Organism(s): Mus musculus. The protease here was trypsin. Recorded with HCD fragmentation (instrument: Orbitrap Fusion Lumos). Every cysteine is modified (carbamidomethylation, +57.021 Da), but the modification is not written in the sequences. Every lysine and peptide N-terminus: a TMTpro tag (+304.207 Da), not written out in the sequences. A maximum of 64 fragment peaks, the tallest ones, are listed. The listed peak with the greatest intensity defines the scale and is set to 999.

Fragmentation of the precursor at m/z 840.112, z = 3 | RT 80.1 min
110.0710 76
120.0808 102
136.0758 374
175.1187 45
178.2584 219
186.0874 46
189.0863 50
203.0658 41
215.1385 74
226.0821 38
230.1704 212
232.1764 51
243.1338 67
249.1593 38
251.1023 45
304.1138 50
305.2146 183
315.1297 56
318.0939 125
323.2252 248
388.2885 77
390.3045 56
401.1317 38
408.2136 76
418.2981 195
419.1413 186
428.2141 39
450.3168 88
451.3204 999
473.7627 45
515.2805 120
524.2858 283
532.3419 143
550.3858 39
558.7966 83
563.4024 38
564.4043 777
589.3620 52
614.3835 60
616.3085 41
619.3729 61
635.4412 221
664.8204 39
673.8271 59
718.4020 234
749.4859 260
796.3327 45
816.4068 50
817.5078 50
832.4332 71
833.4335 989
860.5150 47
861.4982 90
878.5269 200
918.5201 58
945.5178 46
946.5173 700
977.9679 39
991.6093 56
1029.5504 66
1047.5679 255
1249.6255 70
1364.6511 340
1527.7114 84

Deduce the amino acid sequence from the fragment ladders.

The 3+ precursor at m/z 840.112 corresponds to a neutral mass of 2517.314 Da.

The y ladder begins at 19.018 (water plus a proton) and is read from the C-terminus:
y1 451.3204: +432.3026 = K(+304.21)
y2 564.4043: +113.0839 = L/I
y3 635.4412: +71.0369 = A
y4 749.4859: +114.0447 = N
y5 878.5269: +129.0410 = E
y6 991.6093: +113.0824 = L/I
Step from the last y ion to MH+: 1526.71 = residues not identified by this step

Series: b; read from: N-terminus; start: a proton (1.007):
b1 418.2981: +417.2908 = L/I with the terminal +304.21
b2 532.3419: +114.0438 = N
b3 589.3620: +57.0201 = G
b4 718.4020: +129.0400 = E
b5 833.4335: +115.0315 = D
b6 946.5173: +113.0838 = L/I
b7 1047.5679: +101.0506 = T
b9 1249.6255: +202.0576 = a gap (could be A + M, or D + S, in either order)
b10 1364.6511: +115.0256 = D
b11 1527.7114: +163.0603 = Y

Combined: LNGEDLT<202.0576>DYLENALK. These steps give only the mass of each gap. L stands for leucine or isoleucine, which have the same mass.

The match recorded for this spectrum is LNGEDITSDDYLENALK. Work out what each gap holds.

- SD: calculated 202.059, observed 202.0576
Its calculated mass is 2517.310 Da, and the precursor gives 2517.314.

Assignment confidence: 99%
Assignments: 136.0758 immonium Y | 186.0874 NA internal | 189.0863 TS internal | 203.0658 SD internal | 215.1385 IT internal | 243.1338 LE internal | 304.1138 TSD internal | 305.2146 intact tag | 315.1297 ENA internal | 318.0939 SDD internal | 390.3045 a1 | 418.2981 b1 | 419.1413 TSDD internal | 428.2141 LENA internal | 451.3204 y1 | 532.3419 b2 | 564.4043 y2 | 589.3620 b3 | 635.4412 y3 | 718.4020 b4 | 749.4859 y4 | 816.4068 b5-NH3 | 833.4335 b5 | 860.5150 y5-H2O | 861.4982 y5-NH3 | 878.5269 y5 | 918.5201 a6 | 946.5173 b6 | 991.6093 y6 | 1029.5504 b7-H2O | 1047.5679 b7 | 1249.6255 b9 | 1364.6511 b10 | 1527.7114 b11